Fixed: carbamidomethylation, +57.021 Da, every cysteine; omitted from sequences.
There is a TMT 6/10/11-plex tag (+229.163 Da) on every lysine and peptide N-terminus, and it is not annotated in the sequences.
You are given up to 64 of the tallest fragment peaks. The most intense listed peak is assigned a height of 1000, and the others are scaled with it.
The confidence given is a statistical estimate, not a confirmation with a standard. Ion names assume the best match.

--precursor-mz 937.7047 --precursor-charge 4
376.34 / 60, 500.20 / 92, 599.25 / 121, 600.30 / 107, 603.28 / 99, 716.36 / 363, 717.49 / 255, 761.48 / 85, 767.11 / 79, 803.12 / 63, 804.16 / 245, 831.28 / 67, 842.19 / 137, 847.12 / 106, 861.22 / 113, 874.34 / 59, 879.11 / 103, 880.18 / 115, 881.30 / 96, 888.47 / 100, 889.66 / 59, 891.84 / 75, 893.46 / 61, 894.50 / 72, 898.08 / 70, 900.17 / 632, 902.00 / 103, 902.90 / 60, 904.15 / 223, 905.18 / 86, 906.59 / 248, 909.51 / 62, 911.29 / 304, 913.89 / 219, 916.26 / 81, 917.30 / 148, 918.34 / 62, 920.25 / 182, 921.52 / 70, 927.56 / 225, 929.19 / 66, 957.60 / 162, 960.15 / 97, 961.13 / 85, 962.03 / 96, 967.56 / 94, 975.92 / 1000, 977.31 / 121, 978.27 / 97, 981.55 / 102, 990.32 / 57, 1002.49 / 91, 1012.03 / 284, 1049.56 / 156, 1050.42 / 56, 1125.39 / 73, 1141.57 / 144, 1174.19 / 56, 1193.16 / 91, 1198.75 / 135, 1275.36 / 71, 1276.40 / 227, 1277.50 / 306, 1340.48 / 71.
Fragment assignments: 376.34 [y1] | 603.28 [b3] | 716.36 [y4 or b4] | 803.12 [y11^2] | 847.12 [b10^2] | 900.17 [y13^2] | 911.29 [b12^2] | 975.92 [b13^2] | 1049.56 [y23^3]
Rank 1: EEDLEDKNNFGAEPPHQNGECYPNEK [high]
PTMs: only the fixed ones; Calculated mass: 3746.7727 Da; Matched intensity: 30%; Bond coverage: 6 of 25; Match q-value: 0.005; Protein match: Heat shock protein 105 kDa (HSPH1, Q92598); Location: 825-850

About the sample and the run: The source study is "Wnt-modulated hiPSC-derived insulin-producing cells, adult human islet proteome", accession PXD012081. The sample originates from Homo sapiens. Experimental condition: run type: fraction series; material: hiPSC-derived pancreatic endocrine cells and adult pancreatic islets (mixed in TMT pool); extract: basic pH reversed-phase peptide fraction. Proteins were cut into peptides with trypsin. Spectra from Orbitrap Fusion, fragmentation method CID. Expect fragment mass errors of up to 0.5 m/z.